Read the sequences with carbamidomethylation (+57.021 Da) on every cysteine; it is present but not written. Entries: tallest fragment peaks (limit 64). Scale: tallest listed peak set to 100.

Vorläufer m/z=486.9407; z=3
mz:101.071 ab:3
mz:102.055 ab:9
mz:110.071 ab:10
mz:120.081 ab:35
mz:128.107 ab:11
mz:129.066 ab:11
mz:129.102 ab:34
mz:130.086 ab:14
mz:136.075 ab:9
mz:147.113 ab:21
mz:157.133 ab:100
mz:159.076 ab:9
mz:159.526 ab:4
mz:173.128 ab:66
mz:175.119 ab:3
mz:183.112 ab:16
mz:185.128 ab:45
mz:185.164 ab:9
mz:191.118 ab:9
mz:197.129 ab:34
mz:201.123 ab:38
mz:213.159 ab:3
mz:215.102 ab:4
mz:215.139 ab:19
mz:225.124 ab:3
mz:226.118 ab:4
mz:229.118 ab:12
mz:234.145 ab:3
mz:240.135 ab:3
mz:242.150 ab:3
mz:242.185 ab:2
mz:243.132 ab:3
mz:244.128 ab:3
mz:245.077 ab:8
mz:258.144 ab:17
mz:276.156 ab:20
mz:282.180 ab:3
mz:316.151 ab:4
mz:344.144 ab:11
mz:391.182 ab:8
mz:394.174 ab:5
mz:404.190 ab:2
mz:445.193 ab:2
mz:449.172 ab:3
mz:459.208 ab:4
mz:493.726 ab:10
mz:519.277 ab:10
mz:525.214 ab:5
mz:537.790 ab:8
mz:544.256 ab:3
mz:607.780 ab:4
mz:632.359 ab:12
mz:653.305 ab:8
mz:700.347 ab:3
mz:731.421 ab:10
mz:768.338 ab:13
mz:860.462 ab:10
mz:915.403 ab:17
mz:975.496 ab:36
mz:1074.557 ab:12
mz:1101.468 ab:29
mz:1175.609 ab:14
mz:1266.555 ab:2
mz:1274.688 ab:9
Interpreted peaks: y1 +K at 147.113 | y2 +E at 276.156 | y3 +D at 391.182 | y4 +K at 519.277 | y5 +L at 632.359 | y6 +V at 731.421 | y7 +E at 860.462 | y8 +D at 975.496 | y9 +V at 1074.557 | y9²⁺ at 537.790 | y10 +T at 1175.609 | y11 +V at 1274.688 | b2 +AL at 185.128 | y1-H2O at 129.102 | y1-NH3 at 130.086 | y2-H2O at 258.144 | a2 at 157.133 | int VT-CO at 173.128 | int VT-H2O at 183.112 | int LV-CO at 185.164 | int VT at 201.123 | int LV at 213.159 | int VD at 215.102 | int EV at 229.118 | int LK at 242.185 | int KD at 244.128 | int DE at 245.077 | int TVD at 316.151 | int VDE at 344.144 | int TVDE at 445.193 | imm E at 102.055
Matches: {"ALVTVDEVLKDEK": "confident"}
Modified residues: none | Monoisotopic mass: 1457.7977 Da | Error: +1.7 ppm | Matched intensity: 66% | Cleavages seen: 11 of 12 | From protein: WAP, Kazal, immunoglobulin, Kunitz and NTR domain-containing protein 2 (WFIKKN2, Q8TEU8) | Residues: 481-493 | Neutral mass: 1457.800 Da

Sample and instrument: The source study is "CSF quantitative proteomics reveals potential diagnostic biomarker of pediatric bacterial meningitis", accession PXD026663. Biological source: Homo sapiens. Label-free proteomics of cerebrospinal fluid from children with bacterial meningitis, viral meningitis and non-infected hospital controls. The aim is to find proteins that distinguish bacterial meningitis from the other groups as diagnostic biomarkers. The digestion used trypsin. Data were collected on Q Exactive. Peaks come from MaxQuant's processed lists, in which most multiply charged fragments are given as 1+.